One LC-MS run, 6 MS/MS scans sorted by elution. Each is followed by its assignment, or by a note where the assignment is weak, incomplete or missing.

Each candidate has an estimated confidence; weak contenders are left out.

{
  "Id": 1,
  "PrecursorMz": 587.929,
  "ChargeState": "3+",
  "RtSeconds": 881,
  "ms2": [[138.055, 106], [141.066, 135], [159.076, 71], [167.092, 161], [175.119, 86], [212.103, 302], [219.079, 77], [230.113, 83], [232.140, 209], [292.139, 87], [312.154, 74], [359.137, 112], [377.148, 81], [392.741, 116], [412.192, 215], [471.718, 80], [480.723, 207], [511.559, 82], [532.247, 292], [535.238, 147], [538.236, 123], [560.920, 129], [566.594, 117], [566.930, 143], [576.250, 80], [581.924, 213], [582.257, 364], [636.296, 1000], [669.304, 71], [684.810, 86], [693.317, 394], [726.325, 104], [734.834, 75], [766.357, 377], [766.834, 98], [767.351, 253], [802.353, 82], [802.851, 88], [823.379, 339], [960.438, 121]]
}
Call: GTAM(+15.99)NPVDHPH(+57.02)GGGEGR
Conf.: about even
Could also be: GTAM(+15.99)NPVDH(+57.02)PHGGGEGR, less likely; GTAM(+15.99)NPVDHPHGGGE(+57.02)GR, less likely
Matched peaks (first sequence): y12++ 636.296, y13++ 693.317, p-NH3+++ 582.257, y8+ 823.379, b3-H2O+ 212.103, y6+ 532.247, y8++ 412.192, p-H2O+++ 581.924, y2+ 232.140, y9++ 480.723, y15+++ 535.238, p-CH4SO+++ isotope 566.930, b2-H2O+ 141.066, y10++ 538.236, y9+ 960.438, p-CH4SO+++ 566.594, b4-H2O+ 359.137, y7+ 726.325, y14++ 766.834, internal PH(+57.02) 292.139, y1+ 175.119, y13-NH3++ 684.810, b3+ 230.113, y14+++ 511.559, b4+ 377.148, y9-H2O++ 471.718, internal AM(+15.99) 219.079, y14-CH4SO++ 734.834, internal PVD 312.154, b7-H2O+ 669.304, b2+ 159.076

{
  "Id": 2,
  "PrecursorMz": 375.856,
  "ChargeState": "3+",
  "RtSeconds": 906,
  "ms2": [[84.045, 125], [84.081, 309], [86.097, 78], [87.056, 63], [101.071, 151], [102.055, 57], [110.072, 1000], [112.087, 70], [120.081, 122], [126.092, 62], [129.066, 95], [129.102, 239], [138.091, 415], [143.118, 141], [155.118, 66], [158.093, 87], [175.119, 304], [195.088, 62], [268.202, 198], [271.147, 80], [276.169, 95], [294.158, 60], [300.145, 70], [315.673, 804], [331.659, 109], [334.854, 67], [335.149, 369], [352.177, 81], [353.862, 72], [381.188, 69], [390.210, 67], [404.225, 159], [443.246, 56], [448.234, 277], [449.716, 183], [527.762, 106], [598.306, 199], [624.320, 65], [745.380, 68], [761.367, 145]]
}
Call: AGVH(+15.99)FGHQTR
Conf.: more likely than not
Matched peaks: H immonium 110.072, y1+ 175.119, y5+ 598.306, y7++ 449.716, y3+ 404.225, a2+ 101.071, Q-NH3 immonium 84.045, F immonium 120.081, y9++ 527.762, b2+ 129.066, y2+ 276.169, y1-NH3+ 158.093, y9+++ 352.177, y4++ 271.147, R-NH3 immonium 112.087, y7+++ 300.145, b4+ 381.188, y6+ 745.380

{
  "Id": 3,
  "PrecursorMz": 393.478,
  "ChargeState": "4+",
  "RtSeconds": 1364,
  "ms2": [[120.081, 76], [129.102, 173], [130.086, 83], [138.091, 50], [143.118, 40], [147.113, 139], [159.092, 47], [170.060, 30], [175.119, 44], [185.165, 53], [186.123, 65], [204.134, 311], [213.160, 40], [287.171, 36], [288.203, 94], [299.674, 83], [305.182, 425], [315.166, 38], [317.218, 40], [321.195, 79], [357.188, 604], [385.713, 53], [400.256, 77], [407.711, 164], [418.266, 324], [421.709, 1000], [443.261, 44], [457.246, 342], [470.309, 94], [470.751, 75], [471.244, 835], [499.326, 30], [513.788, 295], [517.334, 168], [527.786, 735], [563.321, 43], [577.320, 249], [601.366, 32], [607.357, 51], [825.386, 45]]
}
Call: (+57.02)-IRRDDEVIVLTGK
Conf.: less likely
Could also be: IRRD(+57.02)DEVIVLTGK, less likely
Matched peaks (first sequence): b6++ 421.709, b7++ 471.244, b8++ 527.786, b5++ 357.188, y3+ 305.182, y4+ 418.266, y2+ 204.134, b9++ 577.320, y1-H2O+ 129.102, y5+ 517.334, y1+ 147.113, b4++ 299.674, y1-NH3+ 130.086, y4-H2O+ 400.256, y2-H2O+ 186.123, internal VI-CO 185.165, b6-NH3+ 825.386, a1+ 143.118, internal VI 213.160, y3-H2O+ 287.171, y5-H2O+ 499.326

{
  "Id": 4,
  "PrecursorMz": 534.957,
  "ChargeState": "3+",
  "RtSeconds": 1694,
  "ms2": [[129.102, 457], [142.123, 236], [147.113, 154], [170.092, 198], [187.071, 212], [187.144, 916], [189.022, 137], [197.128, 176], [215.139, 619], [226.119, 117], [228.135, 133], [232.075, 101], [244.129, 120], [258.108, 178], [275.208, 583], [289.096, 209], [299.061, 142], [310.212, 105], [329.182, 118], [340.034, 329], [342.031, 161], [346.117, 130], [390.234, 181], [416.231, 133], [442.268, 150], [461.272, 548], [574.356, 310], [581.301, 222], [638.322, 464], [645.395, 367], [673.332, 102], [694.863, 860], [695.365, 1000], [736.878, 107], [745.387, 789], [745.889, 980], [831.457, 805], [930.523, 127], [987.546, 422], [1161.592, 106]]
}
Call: unknown

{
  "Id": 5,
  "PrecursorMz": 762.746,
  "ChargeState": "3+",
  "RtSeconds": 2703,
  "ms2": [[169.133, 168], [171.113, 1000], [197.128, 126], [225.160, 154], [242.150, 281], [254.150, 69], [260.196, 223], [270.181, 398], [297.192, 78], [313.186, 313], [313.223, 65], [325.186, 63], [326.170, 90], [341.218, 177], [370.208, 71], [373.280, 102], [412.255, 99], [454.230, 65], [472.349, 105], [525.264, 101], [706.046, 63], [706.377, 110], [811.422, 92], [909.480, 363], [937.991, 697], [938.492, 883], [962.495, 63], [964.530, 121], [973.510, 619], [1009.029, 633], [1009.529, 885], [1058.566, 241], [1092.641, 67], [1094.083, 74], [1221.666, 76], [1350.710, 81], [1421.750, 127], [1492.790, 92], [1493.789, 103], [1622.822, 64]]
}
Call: VAVAAGPVEAAEEKTEFDVILK
Conf.: almost certain
Formula: C103H168N24O34
Monoisotopic mass: 2285.2155 Da
Matched intensity: 93%
Matched peaks: b2+ 171.113, y19++ isotope 1009.529, y17++ isotope 938.492, y17++ 937.991, y19++ 1009.029, y18++ 973.510, b3+ 270.181, y16++ 909.480, internal AVAA 313.186, internal AVA 242.150, y20++ 1058.566, y2+ 260.196, b4+ 341.218, internal PV-CO 169.133, y12+ 1421.750, internal PV 197.128, y8+ 964.530, y20+++ isotope 706.377, y4+ 472.349, y13+ isotope 1493.789, y3+ 373.280, b5+ 412.255, y14++ 811.422, y13+ 1492.790, internal PVE 326.170, y11+ 1350.710, y10+ 1221.666, y21++ 1094.083, internal GPV 254.150, a4+ 313.223, internal AGPV 325.186, y20+++ 706.046

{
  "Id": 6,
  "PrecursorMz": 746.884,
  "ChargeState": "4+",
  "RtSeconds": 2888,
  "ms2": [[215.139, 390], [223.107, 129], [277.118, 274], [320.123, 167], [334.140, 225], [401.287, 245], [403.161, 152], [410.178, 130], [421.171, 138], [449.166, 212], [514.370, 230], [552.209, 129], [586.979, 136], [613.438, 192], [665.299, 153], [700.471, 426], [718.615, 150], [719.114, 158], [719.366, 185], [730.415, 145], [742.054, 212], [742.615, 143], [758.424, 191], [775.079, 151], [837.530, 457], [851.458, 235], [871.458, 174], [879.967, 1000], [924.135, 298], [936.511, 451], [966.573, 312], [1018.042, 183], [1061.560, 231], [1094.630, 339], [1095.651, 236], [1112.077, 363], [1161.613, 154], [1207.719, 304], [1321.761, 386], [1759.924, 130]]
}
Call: LTN(+0.98)GFEVTSYIGGEGHNLQEHSVILIR
Conf.: highly likely
Formula: C132H206N36O43
Monoisotopic mass: 2983.5039 Da
Matched intensity: 79%
Matched peaks: y16++ 879.967, y7+ 837.530, y17++ 936.511, y6+ 700.471, b2+ 215.139, y11+ 1321.761, y20++ 1112.077, y9+ 1094.630, y8+ 966.573, y10+ 1207.719, y25+++ 924.135, internal FE 277.118, y3+ 401.287, y15++ 851.458, y19++ 1061.560, y4+ 514.370, internal GFE 334.140, internal N(+0.98)GFE 449.166, y5+ 613.438, y13++ 758.424, y18++ 1018.042, y16-NH3++ 871.458, internal N(+0.98)GF 320.123, y21++ 1161.613, y26++++ 718.615, internal TN(+0.98)GF 421.171, y16+++ 586.979

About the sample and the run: Sample conditions: method: data-dependent acquisition. For digestion, trypsin was used. The peptide ions were fragmented by HCD.